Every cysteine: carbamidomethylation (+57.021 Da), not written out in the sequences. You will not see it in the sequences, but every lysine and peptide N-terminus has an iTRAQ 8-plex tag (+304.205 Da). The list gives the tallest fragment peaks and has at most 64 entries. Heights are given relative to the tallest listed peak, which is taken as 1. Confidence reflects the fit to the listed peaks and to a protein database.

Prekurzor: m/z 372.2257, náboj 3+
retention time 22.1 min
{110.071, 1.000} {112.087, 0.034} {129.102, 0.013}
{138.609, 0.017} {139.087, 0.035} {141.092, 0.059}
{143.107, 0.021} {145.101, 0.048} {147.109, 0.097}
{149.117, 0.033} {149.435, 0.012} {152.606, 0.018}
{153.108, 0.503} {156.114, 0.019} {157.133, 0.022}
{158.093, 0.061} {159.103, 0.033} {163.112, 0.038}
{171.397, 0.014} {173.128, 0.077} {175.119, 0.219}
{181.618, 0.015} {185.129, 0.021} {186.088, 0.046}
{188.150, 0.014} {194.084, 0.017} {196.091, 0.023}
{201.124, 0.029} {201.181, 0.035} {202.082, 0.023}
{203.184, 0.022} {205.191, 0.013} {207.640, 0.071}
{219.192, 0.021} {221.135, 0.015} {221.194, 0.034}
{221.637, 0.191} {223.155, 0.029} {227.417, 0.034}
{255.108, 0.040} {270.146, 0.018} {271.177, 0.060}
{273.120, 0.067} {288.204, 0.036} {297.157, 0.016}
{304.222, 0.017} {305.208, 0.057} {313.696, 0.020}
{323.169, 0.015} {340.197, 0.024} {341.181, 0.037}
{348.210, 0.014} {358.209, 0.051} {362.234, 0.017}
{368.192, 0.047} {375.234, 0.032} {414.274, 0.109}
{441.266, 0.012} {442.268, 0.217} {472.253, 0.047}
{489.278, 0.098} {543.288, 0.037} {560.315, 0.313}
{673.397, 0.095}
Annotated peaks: 110.071 -> immonium H, 112.087 -> immonium R-NH3, 157.133 -> int(IA-CO), 158.093 -> y1-NH3, 173.128 -> int(SI-CO), 175.119 -> y1, 185.129 -> int(IA), 186.088 -> int(AN), 201.124 -> int(SI), 202.082 -> int(NS), 221.637 -> b1²⁺, 255.108 -> int(ANS-H2O), 271.177 -> y2-NH3, 273.120 -> int(ANS), 288.204 -> y2, 313.696 -> b3²⁺, 358.209 -> y3-NH3, 375.234 -> y3, 414.274 -> a1, 442.268 -> b1, 472.253 -> y4-NH3, 489.278 -> y4, 543.288 -> y5-NH3, 560.315 -> y5, 673.397 -> y6
Putative IDs: {"HIANSIR": 0.99}
Modified residues: only the fixed ones; Formula: C41[13C]7H83N16[15N]O13; Calculated mass: 1113.6561 Da; Error: -0.8 ppm; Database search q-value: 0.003

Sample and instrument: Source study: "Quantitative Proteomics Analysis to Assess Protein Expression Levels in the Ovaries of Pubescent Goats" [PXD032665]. The sample was taken from Capra hircus. Recorded for this sample: strain: Anhui white goat; material: ovary; itraq mix: prepubertal and pubertal ovaries. The peptides result from digestion with trypsin. Instrument for these spectra: Q Exactive HF.